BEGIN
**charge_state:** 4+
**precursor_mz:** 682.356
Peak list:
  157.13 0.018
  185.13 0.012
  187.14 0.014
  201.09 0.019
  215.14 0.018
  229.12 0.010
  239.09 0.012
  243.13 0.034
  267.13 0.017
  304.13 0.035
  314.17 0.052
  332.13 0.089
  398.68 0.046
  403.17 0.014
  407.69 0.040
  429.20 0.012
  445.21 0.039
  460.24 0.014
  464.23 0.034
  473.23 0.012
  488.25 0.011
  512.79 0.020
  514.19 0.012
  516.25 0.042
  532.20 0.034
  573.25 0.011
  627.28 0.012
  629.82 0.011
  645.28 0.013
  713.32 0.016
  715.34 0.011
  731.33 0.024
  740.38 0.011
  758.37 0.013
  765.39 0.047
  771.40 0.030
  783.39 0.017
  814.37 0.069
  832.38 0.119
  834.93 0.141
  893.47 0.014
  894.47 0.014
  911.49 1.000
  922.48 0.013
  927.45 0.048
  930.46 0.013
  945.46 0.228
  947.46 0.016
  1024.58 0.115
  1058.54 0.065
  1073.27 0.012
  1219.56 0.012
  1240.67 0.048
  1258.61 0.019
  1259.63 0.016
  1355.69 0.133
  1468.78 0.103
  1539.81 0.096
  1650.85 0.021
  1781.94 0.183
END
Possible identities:
#1 KDGNASGTTLLEALDCILPPTRPTDK (99%)
Chemical formula: C116H196N32O41S; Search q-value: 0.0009; Measured neutral mass: 2725.395 Da; Stretches of unproven order: K1-N4, A5-S6, G7-T8, C16-I17, P19-R22, P23-K26
Peak identities:
mz,ion
157.13,internal AL-CO
185.13,internal AL
187.14,internal TL-CO
201.09,internal EA
215.14,internal TL
229.12,internal LD
243.13,internal LE
314.17,internal LEA
332.13,internal LDC
403.17,internal ALDC
407.69,b9-H2O^2
429.20,internal EALD
445.21,internal LDCI
460.24,y4
464.23,b10-H2O^2
473.23,b10^2
512.79,y9^2
573.25,b6
629.82,b13^2
713.32,b8-H2O
731.33,b8
771.40,y22^3
814.37,b9-H2O
832.38,b9
834.93,y15^2
893.47,y8-H2O
894.47,y8-NH3
911.49,y8
927.45,b10-H2O
945.46,b10
1024.58,y9
1058.54,b11
1240.67,y11
1355.69,y12
1468.78,y13
1539.81,y14
1650.85,y15-H2O
1781.94,y16

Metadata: In terms of species, the sample is from Homo sapiens. The sample: strain: HCT116; material: cells; treatment: doxorubicin and biotin; dose: doxorubicin 1 µM; biotin 50 µM; time: 24 h; medium: McCoy's 5A with dialyzed FBS; extract: streptavidin enrichment of biotinylated proteins. The sample was digested using trypsin. The instrument used was Q Exactive. Peaks come from MaxQuant's processed lists, in which most multiply charged fragments are given as 1+.